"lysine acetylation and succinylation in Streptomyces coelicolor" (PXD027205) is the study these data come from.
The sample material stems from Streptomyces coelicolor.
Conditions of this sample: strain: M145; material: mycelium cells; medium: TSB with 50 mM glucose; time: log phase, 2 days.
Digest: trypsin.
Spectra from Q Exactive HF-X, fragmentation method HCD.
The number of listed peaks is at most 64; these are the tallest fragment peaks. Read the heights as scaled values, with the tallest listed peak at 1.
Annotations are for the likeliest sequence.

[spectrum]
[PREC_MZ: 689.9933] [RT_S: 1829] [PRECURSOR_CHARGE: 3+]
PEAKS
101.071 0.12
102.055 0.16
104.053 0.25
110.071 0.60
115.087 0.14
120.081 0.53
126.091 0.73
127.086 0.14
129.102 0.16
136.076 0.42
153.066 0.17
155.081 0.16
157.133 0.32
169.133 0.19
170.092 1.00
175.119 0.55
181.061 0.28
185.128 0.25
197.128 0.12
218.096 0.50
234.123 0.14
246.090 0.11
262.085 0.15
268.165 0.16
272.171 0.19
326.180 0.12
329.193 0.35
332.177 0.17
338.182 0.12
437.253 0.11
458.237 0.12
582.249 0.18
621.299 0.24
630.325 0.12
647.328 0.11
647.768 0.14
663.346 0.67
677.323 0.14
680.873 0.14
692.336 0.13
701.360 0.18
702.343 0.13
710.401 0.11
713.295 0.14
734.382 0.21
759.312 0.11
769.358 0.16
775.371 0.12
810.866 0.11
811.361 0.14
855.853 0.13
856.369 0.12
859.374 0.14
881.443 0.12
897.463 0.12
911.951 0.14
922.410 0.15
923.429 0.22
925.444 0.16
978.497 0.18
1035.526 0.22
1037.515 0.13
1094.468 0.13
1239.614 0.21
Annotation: 102.055 = immonium E, 104.053 = immonium M, 110.071 = immonium H, 120.081 = immonium F, 126.091 = immonium K(ac)-NH3, 136.076 = immonium Y, 175.119 = y1, 262.085 = b2, 332.177 = y5++, 338.182 = y2, 437.253 = y3, 663.346 = y5, 734.382 = y6, 811.361 = b6-H2O, 881.443 = y7, 978.497 = y8, 1035.526 = y9, 1239.614 = y11
ID: NM[+15.9949]PYK[+42.0106]HGFGPFAPEVYR - 80%; alternatively NMPYK[+42.0106]H[+15.9949]GFGPFAPEVYR - 10%; alternatively NMP[+15.9949]YK[+42.0106]HGFGPFAPEVYR - 5%
Same sequence; the site is what is uncertain.
Neutral mass: 2066.958 Da